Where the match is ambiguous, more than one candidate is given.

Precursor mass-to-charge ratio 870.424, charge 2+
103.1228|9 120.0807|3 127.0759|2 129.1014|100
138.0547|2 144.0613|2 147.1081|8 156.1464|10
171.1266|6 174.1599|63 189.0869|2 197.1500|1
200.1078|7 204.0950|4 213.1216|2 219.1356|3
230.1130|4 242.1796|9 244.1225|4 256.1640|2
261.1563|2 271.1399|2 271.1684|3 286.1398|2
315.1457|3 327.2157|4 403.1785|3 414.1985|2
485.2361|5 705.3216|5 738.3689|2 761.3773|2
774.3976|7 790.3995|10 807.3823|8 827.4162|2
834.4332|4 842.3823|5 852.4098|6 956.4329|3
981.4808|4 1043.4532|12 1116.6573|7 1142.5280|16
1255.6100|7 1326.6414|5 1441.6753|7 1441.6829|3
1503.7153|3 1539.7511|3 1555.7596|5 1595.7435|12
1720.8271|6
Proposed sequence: AGAVDAIVSNHWEEGGK
Confidence: very strong
Elemental formula: C75H114N22O26 | Share of listed intensity explained: 41% | Cleavages seen: 9 of 16 | Order taken from the database: A1-V4, W12-E14, G15-K17
Peak labels: 261.1563 = y3, 705.3216 = y6, 842.3823 = y7, 956.4329 = y8, 1043.4532 = y9, 1142.5280 = y10, 1255.6100 = y11, 1326.6414 = y12, 1441.6753 = y13, 414.1985 = b5, 485.2361 = b6, 129.1014 = y1-H2O

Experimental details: Proteolysis was carried out with trypsin.